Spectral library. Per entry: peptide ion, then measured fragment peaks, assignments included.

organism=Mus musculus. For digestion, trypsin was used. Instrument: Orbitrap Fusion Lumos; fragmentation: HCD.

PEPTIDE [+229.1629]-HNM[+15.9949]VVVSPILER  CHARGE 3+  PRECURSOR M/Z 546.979
```text
314.657=100 b3²⁺,
813.482=55 y7,
241.139=53 b2²⁺,
714.414=34 y6,
627.382=29 y5,
481.272=29 b2,
912.550=27 y8,
367.229=26 b1,
350.194=25,
364.191=24 b4²⁺,
628.307=17 b3,
175.119=16 y1,
178.200=15,
318.195=15,
268.661=13,
282.658=13,
309.682=11,
727.375=10 b4,
564.309=9 b3-CH4SO,
417.246=8 y3,
230.170=8 cleaved tag,
183.149=7 PI-CO internal,
663.377=7 b4-CH4SO,
211.144=6 PI internal,
530.329=6 y4,
699.380=6 a4,
314.195=5 y5²⁺,
400.219=5 y3-NH3,
610.356=5 y5-NH3,
1011.618=5 y9,
635.382=5,
298.176=4 SPI internal,
376.275=4,
826.442=4 b5,
178.207=4,
762.445=4 b5-CH4SO,
324.228=4 PIL internal,
453.274=3 a2,
399.728=3,
657.449=3,
243.134=3 LE internal,
227.142=3,
795.473=3 y7-H2O,
447.312=3,
305.652=3 b3-H2O²⁺,
339.234=2 a1,
171.149=2,
262.085=2 NM[+15.9949] internal,
341.681=2,
185.092=2 SP internal,
697.387=2 y6-NH3,
536.314=2,
413.726=2 b5²⁺,
314.156=2,
304.161=2 y2,
215.139=2 LE-CO internal,
411.260=2 SPIL internal,
287.135=2 y2-NH3,
157.097=2 SP-CO internal,
696.402=2 y6-H2O,
922.536=2,
219.116=2,
266.150=2,
241.149=2
```
Probability correct: 99%

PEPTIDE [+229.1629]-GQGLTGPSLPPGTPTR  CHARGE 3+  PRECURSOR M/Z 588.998
```text
725.394=100 y7,
628.341=57 y6,
743.424=46 b6,
585.356=40 b4,
686.403=39 b5,
472.272=34 b3,
909.498=32 b8-H2O,
927.508=25 b8,
557.361=18 a4,
363.201=15 y7²⁺,
899.514=13 a8,
224.103=13 GPS-H2O internal,
531.289=13 y5,
314.674=12 y6²⁺,
708.368=10 y7-NH3,
707.383=10 y7-H2O,
1012.598=9 a9,
334.700=9,
167.082=9 PS-H2O internal,
415.250=8 b2,
356.193=8 y3-NH3,
681.368=8,
658.409=7 a5,
1022.569=7 y10,
642.377=6,
373.220=6 y3,
230.170=6 cleaved tag,
925.510=6 y9,
353.182=5 PPGT internal,
175.119=5 y1,
155.082=5 GP internal,
611.315=4 y6-NH3,
665.361=4,
668.393=4 b5-H2O,
1040.592=4 b9,
838.477=4 y8,
305.669=4 y6-H2O²⁺,
584.315=4,
569.293=4,
325.151=4,
157.097=4 PS-CO internal,
178.205=4,
242.113=3 GPS internal,
699.398=3,
568.309=3,
994.587=3,
343.706=3,
446.248=3,
715.429=3 a6,
185.092=3 PS internal,
840.477=3 b7,
287.192=3 b1,
256.130=3 TGP internal,
610.330=2 y6-H2O,
1079.583=2 y11,
376.276=2,
387.256=2 a2,
313.187=2,
309.156=2,
642.414=2,
178.199=2,
349.214=2,
120.081=2,
474.267=2 y4
```
Probability correct: 99%

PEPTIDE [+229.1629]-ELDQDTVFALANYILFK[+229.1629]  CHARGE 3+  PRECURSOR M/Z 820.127
```text
1030.525=100 b7,
523.344=86 y2,
636.428=84 y3,
178.202=72,
931.457=70 b6,
913.446=67 b6-H2O,
376.275=59 y1,
120.081=58 imm. F,
830.409=48 b5,
749.512=45 y4,
506.761=44,
587.324=38 b3,
1248.631=36 b9,
457.227=31,
230.170=31 cleaved tag,
1177.594=29 b8,
466.232=24,
515.767=21,
715.382=20 b4,
1012.514=18 b7-H2O,
1026.619=18 y6,
589.301=16,
912.575=14 y5,
1002.531=13 a7,
624.819=12,
472.297=11 b2,
1098.658=10 y7 iso1,
492.764=10,
1097.656=9 y7,
278.113=9 NY internal,
391.197=9 NYI internal,
186.087=8 AN internal,
250.118=8 NY-CO internal,
349.151=8 ANY internal,
903.464=8 a6,
1362.719=8 b10 iso1,
136.075=8 imm. Y,
155.070=7,
887.431=7,
359.213=7 b1,
185.128=7 AL internal,
415.708=7,
219.113=6 FA internal,
448.715=6,
1361.709=6 b10,
199.071=5,
157.133=5 AL-CO internal,
855.431=5,
299.171=5 LAN internal,
191.118=5 FA-CO internal,
1010.594=5 y6-NH3 iso1,
1081.634=4,
1211.741=4,
1009.595=4 y6-NH3,
501.769=4,
1030.611=4,
1150.610=4,
439.708=4,
636.388=4,
533.273=4,
986.498=4,
318.181=4 VFA internal,
1433.753=4,
443.229=3
```
Probability correct: 99%

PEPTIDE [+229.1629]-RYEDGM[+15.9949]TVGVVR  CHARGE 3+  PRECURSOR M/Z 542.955
```text
521.621=100 parent-CH4SO³⁺,
376.276=36,
397.206=35 b4²⁺,
529.345=26 y5,
595.803=25,
770.451=24 y8-CH4SO,
430.277=22 y4,
175.119=21 y1,
383.208=18,
630.393=15 y6,
833.398=12 b5-NH3,
178.201=12,
325.695=10,
361.214=9,
645.337=9,
171.149=9,
230.170=8 cleaved tag,
261.174=7,
517.759=7,
515.617=6,
661.350=6 b3-NH3,
627.803=6 b9²⁺,
1190.596=6 b9-CH4SO,
776.376=6 b4-NH3,
532.308=6 b2-NH3,
339.692=5 b3²⁺,
257.161=5 y2-NH3,
704.369=5,
885.477=5 y9-CH4SO,
540.241=5,
529.268=4,
490.753=4,
713.430=4 y7-CH4SO,
425.716=4 b5²⁺,
567.293=4,
631.340=4,
702.863=4,
537.946=4,
793.403=3 b4,
503.762=3,
453.237=3,
136.076=3 imm. Y,
743.889=3,
506.945=3,
158.092=3 y1-NH3,
545.312=3,
508.754=3,
185.165=3,
467.235=3,
638.361=3,
613.366=3 y6-NH3,
916.434=3,
736.878=3,
850.424=3 b5,
193.639=3 b1²⁺,
851.445=3,
1177.582=3 y11-CH4SO,
528.273=3,
499.234=3 b6²⁺,
433.297=3,
1034.507=3 b7-CH4SO,
348.206=2,
348.697=2,
536.951=2 parent-H2O³⁺
```
Probability correct: 99%

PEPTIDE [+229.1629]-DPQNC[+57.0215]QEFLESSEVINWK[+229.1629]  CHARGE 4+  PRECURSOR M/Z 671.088
```text
676.398=100 y3,
376.276=88 y1,
570.309=74 b3,
562.355=69 y2,
345.197=66 b1,
178.202=61,
684.351=57 b4,
1101.483=47 b7,
551.245=45,
789.483=40 y4,
120.081=38 imm. F,
1248.553=29 b8,
230.170=27 cleaved tag,
659.371=23 y3-NH3,
844.382=21 b5,
459.277=18,
159.091=16 imm. W,
233.165=14 FL-CO internal,
772.456=14 y4-NH3,
542.313=14 a3,
972.440=14 b6,
243.134=13 LE internal,
1191.658=13 y8,
442.250=13 b2,
1084.458=13 b7-NH3,
342.679=12,
1231.525=11 b8-NH3,
542.733=11,
816.387=11 a5,
888.550=11 y5,
289.096=10 C[+57.0215]Q internal,
422.694=9,
217.082=9 ES internal,
258.108=9 QE internal,
687.366=9,
571.366=9,
241.082=9,
286.103=9 ESS-H2O internal,
799.475=8,
684.449=8,
199.071=8 ES-H2O internal,
489.360=8,
334.165=8,
418.139=8 C[+57.0215]QE internal,
304.113=8 ESS internal,
277.118=7 EF internal,
1361.635=7 b9,
667.326=7 b4-NH3,
377.190=7,
1104.625=7 y7,
215.139=7 LE-CO internal,
261.160=7 FL internal,
659.465=7,
486.724=7,
656.354=7 a4,
351.193=6,
390.203=6 EFL internal,
181.060=6,
250.083=5,
375.272=5,
323.135=5,
133.043=5 imm. C(cam),
1220.562=5 a8,
753.373=5
```
Probability correct: 99%

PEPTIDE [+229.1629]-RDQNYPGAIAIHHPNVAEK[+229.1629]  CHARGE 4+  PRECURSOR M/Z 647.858
```text
886.519=100 y6,
658.351=98 b10²⁺,
576.355=48 y3,
566.291=46 b8²⁺,
622.833=43 b9²⁺,
376.275=37 y1,
1429.782=36 b11 iso1,
1400.783=36 a11,
715.395=31 b11²⁺ iso1,
505.318=30 y2,
1428.779=29 b11,
704.450=28,
714.893=27 b11²⁺,
178.205=27,
1315.694=26 b10,
212.103=24 PN internal,
504.334=24,
230.170=23 cleaved tag,
178.199=22,
675.423=22 y4,
439.738=22,
789.466=21 y5,
783.924=17 b12²⁺ iso1,
1131.573=15 b8,
136.075=14 imm. Y,
603.403=13,
608.836=13,
878.467=12 a5,
518.889=12,
518.688=12,
530.772=12 b7²⁺,
1287.700=11 a10,
817.534=11,
518.488=11,
552.794=11,
235.144=10,
726.373=10 b4-NH3,
783.423=10 b12²⁺,
552.293=9,
311.171=9 PNV internal,
503.288=9 y7-H2O²⁺,
769.927=8,
906.463=8 b5,
453.735=8 b5²⁺,
372.204=7 b4²⁺,
235.119=7 HP internal,
743.399=7 b4,
487.307=7 y2-H2O,
358.206=6,
889.437=6 b5-NH3,
501.298=6 b2,
1032.624=6,
275.125=6 HH internal,
216.098=6,
1216.664=6,
410.240=5 PGAIA internal,
772.441=5 y5-NH3,
644.855=5,
769.428=5,
247.130=5 HH-CO internal,
644.353=5,
1565.839=5 b12,
1023.576=5 y7,
701.397=4
```
Probability correct: 99%